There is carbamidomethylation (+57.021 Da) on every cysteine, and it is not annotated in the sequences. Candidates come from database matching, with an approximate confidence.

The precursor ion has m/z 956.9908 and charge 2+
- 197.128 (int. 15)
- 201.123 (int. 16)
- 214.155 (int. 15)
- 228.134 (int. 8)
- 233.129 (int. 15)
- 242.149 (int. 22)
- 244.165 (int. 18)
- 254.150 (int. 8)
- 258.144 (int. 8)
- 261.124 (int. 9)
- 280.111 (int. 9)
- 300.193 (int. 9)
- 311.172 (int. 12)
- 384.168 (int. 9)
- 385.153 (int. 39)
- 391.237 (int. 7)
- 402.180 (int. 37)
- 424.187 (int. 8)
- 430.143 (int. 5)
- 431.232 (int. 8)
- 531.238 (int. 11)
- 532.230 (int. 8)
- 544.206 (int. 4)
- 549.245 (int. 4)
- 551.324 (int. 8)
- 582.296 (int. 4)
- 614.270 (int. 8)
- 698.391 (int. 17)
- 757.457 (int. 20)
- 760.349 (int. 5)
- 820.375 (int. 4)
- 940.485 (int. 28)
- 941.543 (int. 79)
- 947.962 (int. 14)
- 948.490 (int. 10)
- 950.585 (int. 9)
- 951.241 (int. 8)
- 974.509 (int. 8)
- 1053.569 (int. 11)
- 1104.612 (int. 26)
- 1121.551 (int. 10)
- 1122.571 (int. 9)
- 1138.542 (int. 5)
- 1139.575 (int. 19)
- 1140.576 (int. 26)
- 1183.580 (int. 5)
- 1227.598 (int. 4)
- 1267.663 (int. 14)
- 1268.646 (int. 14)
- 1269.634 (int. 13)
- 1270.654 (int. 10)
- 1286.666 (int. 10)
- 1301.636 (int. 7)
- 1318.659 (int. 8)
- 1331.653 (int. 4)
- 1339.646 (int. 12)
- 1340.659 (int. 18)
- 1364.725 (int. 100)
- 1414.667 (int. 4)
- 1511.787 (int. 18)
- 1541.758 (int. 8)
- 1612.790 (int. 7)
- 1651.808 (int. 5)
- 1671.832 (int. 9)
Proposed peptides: {"QLCFPYYPSPGVLFPK": 0.99}
Modifications: only the fixed ones
Monoisotopic mass: 1911.9593 Da
Precursor mass error: +4.0 ppm
Matched intensity: 53%
Backbone bonds with an ion: 9 of 15
Protein match: Heterochromatin protein 1-binding protein 3 (HP1BP3, Q5SSJ5)
Residues: 410-425
Protein's organism: Homo sapiens
Neutral mass: 1911.967 Da
Order taken from the database: Q1-L2, P8-S9, P10-L13, P15-K16
Ions assigned:
214.155,a2
233.129,internal PY-CO
242.149,b2
244.165,y2
254.150,internal PGV
261.124,internal PY
384.168,b3-H2O
385.153,b3-NH3
391.237,y3
402.180,b3
424.187,internal PYY
531.238,b4-H2O
532.230,b4-NH3
549.245,b4
757.457,y7
941.543,y9
1104.612,y10
1267.663,y11
1364.725,y12
1511.787,y13
1651.808,b14-H2O
1671.832,y14

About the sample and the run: Taxon: Homo sapiens. Sample conditions: material: cell lysate tryptic digest; method: 1D RP UHPLC-MS/MS, 360 min gradient. Which fragmentation method? HCD.